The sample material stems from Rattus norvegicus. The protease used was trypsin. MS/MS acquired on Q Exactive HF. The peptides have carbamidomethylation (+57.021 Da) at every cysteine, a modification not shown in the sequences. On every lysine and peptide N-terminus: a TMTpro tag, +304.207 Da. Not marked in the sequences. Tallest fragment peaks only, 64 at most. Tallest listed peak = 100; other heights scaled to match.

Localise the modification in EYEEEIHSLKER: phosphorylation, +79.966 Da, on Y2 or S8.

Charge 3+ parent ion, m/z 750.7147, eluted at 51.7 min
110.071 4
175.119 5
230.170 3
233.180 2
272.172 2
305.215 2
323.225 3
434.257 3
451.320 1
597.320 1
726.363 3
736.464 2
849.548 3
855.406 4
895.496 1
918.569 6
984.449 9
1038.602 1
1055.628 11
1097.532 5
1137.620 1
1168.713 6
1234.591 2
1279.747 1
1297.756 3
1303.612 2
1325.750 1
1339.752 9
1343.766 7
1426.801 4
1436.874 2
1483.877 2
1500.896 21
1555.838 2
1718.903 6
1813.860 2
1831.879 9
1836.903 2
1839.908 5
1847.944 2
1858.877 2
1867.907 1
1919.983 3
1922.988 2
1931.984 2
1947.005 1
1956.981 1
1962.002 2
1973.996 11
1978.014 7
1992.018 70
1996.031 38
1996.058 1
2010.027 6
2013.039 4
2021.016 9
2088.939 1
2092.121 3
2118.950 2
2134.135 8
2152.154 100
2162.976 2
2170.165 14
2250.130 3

Agreement with b4 at 855.406, b5 at 984.449 and b6 at 1097.532 is found for S8 but not for Y2. The modification is located at S8, i.e. EYEEEIHS(+79.97)LKER.

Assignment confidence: 99%
Identified fragments:
- 175.12: y1
- 736.46: y3
- 849.55: y4
- 434.26: b1
- 597.32: b2
- 726.36: b3
- 855.41: b4
- 984.45: b5
- 1097.53: b6
- 1234.59: b7
- 918.57: y5-H3PO4
- 1055.63: y6-H3PO4
- 1168.71: y7-H3PO4
- 1297.76: y8-H3PO4
- 1426.80: y9-H3PO4
- 1555.84: y10-H3PO4
- 1718.90: y11-H3PO4
- 1303.61: b8-H3PO4
- 2250.13: p
- 110.07: H immonium
- 305.22: intact tag